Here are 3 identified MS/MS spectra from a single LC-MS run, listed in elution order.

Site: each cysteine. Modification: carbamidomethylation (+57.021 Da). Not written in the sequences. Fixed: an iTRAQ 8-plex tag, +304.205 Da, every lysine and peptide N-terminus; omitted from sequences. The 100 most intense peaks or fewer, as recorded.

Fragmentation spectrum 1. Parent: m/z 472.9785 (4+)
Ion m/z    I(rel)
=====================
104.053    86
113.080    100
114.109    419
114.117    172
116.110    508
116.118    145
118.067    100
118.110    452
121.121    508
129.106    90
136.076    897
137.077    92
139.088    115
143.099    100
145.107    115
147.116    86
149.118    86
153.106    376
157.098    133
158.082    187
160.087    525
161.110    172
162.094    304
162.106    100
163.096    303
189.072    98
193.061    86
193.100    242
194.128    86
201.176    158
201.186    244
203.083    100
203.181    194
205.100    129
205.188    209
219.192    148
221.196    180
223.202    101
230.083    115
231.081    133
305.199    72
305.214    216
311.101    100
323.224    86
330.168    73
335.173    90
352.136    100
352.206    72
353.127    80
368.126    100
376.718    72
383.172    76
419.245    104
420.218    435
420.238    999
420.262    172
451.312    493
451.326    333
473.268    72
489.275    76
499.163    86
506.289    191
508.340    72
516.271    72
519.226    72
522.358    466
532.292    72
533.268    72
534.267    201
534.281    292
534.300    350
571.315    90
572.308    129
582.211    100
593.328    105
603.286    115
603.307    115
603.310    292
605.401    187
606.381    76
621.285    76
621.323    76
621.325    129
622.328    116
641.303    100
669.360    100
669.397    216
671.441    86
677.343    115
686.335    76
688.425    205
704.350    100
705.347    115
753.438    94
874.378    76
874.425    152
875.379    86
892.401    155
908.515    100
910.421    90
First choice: DNSTMGYM(+15.99)M(+15.99)AK
Conf.: 95%
PTMs: oxidation on M8 and oxidation on M9; Precursor mass error: -7.5 ppm
Matched peaks: immonium M (104.05), reporter ion (114.11), reporter ion (114.12), reporter ion (116.11), reporter ion (116.12), reporter ion (118.11), reporter ion (121.12), immonium Y (136.08), immonium Y+i (137.08), cleaved tag (305.21), internal-GYM(+15.99) (368.13), b1 (420.24), y1 (451.31), internal-MGYM(+15.99) (499.16), a2 (506.29), b2-18 (516.27), y2 (522.36), b2 (534.28), a3 (593.33), b3-18 (603.31), b3 (621.32), y3 (669.40), b4-18 (704.35), b4-17 (705.35), b6-18 (892.40), b6 (910.42)

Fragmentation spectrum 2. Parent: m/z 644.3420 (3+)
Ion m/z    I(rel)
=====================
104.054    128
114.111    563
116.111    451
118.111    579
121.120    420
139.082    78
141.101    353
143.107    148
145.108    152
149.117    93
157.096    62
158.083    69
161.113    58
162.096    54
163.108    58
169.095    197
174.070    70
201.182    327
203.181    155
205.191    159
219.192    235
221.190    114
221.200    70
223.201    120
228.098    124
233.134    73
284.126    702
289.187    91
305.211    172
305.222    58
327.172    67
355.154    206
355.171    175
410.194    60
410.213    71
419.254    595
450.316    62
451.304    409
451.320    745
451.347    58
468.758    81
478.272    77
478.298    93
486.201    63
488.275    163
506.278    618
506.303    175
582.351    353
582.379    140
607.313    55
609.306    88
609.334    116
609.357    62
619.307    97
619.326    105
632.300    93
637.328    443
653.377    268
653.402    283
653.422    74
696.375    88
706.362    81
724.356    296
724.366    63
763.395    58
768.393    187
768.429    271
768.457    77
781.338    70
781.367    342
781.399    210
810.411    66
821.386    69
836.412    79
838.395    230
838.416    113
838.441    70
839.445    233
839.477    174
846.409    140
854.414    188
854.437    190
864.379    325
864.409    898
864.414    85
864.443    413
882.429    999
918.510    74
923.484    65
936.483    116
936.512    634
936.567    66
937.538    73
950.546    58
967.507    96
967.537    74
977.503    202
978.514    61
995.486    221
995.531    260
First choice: NSMSGTLPADAMK
Conf.: 99%
PTMs: only the fixed ones; Precursor mass error: -3.7 ppm
Matched peaks: immonium M (104.05), reporter ion (114.11), reporter ion (116.11), reporter ion (118.11), reporter ion (121.12), internal-PAD (284.13), cleaved tag (305.21), b1 (419.25), y1 (451.32), y6(2+) (468.76), a2 (478.30), internal-PADAM (486.20), b2-18 (488.28), b2 (506.28), y2 (582.35), a3 (609.33), b3-18 (619.33), b3 (637.33), y3 (653.40), b4-18 (706.36), b4 (724.36), y4 (768.43), b5 (781.37), y5 (839.45), a6 (854.44), b6-18 (864.41), b6 (882.43), y6-18 (918.51), y6 (936.51), b7-18 (977.50), b7-18+i (978.51), b7 (995.53)

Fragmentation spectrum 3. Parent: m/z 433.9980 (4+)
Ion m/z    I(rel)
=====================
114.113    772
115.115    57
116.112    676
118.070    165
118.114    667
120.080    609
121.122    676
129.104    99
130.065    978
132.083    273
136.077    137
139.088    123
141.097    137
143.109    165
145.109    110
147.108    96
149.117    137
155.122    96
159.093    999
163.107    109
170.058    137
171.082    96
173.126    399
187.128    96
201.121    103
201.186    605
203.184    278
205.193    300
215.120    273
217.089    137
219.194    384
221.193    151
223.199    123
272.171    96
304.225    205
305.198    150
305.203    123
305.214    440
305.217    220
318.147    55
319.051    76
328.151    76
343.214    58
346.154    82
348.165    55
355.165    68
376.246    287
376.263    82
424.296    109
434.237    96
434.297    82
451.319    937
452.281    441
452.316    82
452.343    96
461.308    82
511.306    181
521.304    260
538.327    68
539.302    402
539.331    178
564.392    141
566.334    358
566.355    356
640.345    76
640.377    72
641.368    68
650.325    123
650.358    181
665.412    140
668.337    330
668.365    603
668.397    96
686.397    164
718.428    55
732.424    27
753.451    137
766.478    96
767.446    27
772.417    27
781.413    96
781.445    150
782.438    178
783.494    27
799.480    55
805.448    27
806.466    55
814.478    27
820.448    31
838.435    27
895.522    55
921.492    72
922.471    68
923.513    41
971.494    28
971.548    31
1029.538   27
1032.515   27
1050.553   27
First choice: FSELWTVDK
Conf.: 99%
PTMs: only the fixed ones; Precursor mass error: -1.6 ppm
Matched peaks: reporter ion (114.11), reporter ion (115.12), reporter ion (116.11), reporter ion (118.11), reporter ion (121.12), immonium W (159.09), cleaved tag (305.21), a1 (424.30), y1 (451.32), b1 (452.28), b2-18 (521.30), y2 (566.36), y8(2+) (641.37), b3-18 (650.36), y3 (665.41), b3 (668.37), a4 (753.45), y4 (766.48), b4 (781.45), b6-18 (1050.55)

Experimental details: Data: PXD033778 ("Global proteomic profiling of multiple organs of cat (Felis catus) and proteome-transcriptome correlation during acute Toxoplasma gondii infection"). This one is from Felis catus. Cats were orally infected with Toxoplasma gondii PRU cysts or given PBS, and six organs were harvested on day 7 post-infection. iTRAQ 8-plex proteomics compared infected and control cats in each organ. Sample details: time: 7 days post-infection. The proteins had been digested by trypsin. Tandem mass spectra were obtained on TripleTOF 5600.